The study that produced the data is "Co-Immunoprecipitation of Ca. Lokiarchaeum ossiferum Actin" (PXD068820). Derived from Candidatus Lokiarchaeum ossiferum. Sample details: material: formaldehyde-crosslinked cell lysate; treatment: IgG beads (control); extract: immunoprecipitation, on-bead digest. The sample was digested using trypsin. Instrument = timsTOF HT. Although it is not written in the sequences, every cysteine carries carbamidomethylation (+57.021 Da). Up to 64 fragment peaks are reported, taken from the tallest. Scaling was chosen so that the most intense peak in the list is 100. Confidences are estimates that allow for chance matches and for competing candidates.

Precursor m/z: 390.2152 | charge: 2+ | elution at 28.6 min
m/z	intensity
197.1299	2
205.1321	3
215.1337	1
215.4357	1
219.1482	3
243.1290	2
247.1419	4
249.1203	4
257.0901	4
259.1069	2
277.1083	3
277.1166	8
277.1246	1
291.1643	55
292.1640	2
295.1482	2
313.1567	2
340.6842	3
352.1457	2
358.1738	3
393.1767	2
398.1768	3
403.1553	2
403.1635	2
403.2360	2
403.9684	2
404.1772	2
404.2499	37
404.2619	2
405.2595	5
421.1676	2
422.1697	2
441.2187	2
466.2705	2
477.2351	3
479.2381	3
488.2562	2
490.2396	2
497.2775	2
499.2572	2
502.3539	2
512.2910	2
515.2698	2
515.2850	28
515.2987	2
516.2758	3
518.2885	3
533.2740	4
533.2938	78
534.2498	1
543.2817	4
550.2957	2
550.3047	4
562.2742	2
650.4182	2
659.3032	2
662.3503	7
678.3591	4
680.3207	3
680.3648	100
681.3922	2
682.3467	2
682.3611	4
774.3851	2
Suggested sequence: VFEISGK
Confidence: high, 90%
Mods: none; Theoretical neutral mass: 778.4225 Da; Bonds covered: 4 of 6; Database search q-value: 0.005; From protein: ATP citrate synthase (NEF87_000073, A0ABY6HKG4); Species: Candidatus Lokiarchaeum; Residues whose order the peaks leave open: S5-K7
Ion assignments:
291.1643  y3
404.2499  y4
533.2938  y5
680.3648  y6
340.6842  y6^2
247.1419  b2
515.2850  y5-18
516.2758  y5-17
662.3503  y6-18
358.1738  b3-18
219.1482  a2
259.1069  internal FE-18
277.1166  internal FE
477.2351  internal FEIS